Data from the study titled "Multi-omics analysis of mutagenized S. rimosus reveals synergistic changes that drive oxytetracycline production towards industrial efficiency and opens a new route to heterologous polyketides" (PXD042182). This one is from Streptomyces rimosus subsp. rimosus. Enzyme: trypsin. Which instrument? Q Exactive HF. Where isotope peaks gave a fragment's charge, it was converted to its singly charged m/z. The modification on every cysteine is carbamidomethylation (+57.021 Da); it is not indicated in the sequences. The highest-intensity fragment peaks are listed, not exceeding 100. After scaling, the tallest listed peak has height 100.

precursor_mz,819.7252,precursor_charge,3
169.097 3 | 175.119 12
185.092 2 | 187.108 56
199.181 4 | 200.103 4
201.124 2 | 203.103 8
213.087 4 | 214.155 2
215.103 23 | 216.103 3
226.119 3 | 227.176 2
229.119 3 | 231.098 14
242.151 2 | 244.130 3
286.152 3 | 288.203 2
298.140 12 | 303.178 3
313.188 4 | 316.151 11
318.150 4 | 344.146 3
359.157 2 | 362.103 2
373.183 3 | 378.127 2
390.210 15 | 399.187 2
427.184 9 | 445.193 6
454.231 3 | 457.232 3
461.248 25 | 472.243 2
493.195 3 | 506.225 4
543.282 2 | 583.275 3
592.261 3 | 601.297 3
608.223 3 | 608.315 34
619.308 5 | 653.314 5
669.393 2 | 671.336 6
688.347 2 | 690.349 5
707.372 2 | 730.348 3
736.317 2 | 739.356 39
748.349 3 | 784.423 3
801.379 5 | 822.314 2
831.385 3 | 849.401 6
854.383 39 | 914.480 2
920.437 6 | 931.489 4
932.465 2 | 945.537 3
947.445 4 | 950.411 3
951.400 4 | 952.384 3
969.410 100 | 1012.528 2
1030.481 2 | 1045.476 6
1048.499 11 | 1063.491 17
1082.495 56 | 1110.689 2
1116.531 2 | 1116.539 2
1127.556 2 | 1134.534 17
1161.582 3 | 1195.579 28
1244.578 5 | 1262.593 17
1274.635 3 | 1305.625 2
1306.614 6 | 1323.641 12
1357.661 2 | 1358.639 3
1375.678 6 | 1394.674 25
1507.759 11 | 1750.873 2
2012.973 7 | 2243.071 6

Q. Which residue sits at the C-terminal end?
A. Arginine [R].

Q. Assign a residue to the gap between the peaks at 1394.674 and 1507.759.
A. A difference of 113.085 is observed; it matches leucine or isoleucine (L/I), residue mass 113.084.

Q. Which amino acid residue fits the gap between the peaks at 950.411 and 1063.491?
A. Difference 113.080, in line with leucine or isoleucine (L/I) (residue mass 113.084).

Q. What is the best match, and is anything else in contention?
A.
  DVTEFDDKLAQLIDDMFASQR, confident, 99%

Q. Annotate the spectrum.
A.
- y1, 175.12
- y2, 303.18
- y3, 390.21
- y4, 461.25
- y5, 608.32
- y6, 739.36
- y7, 854.38
- y8, 969.41
- y9, 1082.50
- y10, 1195.58
- y11, 1323.64
- y12, 1394.67
- y13, 1507.76
- y15, 1750.87
- y17, 2012.97
- y19, 2243.07
- b2, 215.10
- b3, 316.15
- b4, 445.19
- b5, 592.26
- b7, 822.31
- b8, 950.41
- b9, 1063.49
- b10, 1134.53
- b11, 1262.59
- b12, 1375.68
- b12++, 688.35
- y2-NH3, 286.15
- y3-NH3, 373.18
- y8-H2O, 951.40
- y8-NH3, 952.38
- y11-H2O, 1305.63
- y11-NH3, 1306.61
- y11-H2O++, 653.31
- b3-H2O, 298.14
- b4-H2O, 427.18
- b9-H2O, 1045.48
- b10-H2O, 1116.53
- b11-H2O, 1244.58
- b12-H2O, 1357.66
- b12-NH3, 1358.64
- a2, 187.11
- internal LI-CO, 199.18
- internal AQ, 200.10
- internal VT, 201.12
- internal TE-CO, 203.10
- internal TE-H2O, 213.09
- internal QL-CO, 214.16
- internal LI, 227.18
- internal ID, 229.12
- internal TE, 231.10
- internal QL, 242.15
- internal DK, 244.13
- internal LAQ, 313.19
- internal IDD, 344.15
- internal DDK, 359.16
- internal DDM, 362.10
- internal FDD, 378.13
- internal LIDD, 457.23
- internal DDKL, 472.24
- internal TEFD, 493.20
- internal FDDK, 506.23

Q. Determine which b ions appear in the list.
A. b2, b3, b4, b5, b7, b8, b9, b10, b11 and b12.

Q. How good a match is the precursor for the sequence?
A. From the calculated m/z, 819.7249, an error of +0.3 ppm follows.

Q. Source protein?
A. Peptide deformylase (def1, A0ABY3YYM1), residues 55 to 75.

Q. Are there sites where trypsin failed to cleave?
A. Yes; the enzyme missed 1, after K8.